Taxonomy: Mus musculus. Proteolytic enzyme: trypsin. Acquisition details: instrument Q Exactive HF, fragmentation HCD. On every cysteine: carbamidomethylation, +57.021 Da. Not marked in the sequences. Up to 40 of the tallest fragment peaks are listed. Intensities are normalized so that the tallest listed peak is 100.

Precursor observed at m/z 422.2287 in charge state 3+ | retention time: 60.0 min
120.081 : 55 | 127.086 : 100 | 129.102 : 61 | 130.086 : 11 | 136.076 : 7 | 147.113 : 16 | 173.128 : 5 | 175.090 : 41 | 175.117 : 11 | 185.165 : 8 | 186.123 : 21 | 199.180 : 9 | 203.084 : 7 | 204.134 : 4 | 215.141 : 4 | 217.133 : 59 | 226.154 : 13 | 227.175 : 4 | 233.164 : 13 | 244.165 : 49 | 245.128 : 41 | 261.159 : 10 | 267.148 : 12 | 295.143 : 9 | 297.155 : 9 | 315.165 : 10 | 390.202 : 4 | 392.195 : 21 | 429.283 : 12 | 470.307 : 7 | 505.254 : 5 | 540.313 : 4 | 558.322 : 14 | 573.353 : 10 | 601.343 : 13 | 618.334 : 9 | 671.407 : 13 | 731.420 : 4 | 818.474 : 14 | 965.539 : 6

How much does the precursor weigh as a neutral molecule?
In daltons, 1263.664, from (m/z − 1.00728) × 3.

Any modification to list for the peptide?
No reportable modification.

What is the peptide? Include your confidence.
AMPFFLEGKPK, 0.99

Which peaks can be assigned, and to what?
y1 at 147.113; y2 at 244.165; y4 at 429.283; y5 at 558.322; y6 at 671.407; y7 at 818.474; y8 at 965.539; b2 at 203.084; y1-H2O at 129.102; y1-NH3 at 130.086; y2-H2O at 226.154; y5-H2O at 540.313; a2 at 175.090; EGK-H2O internal at 297.155; EGK internal at 315.165; FLE internal at 390.202; PFF internal at 392.195; F immonium at 120.081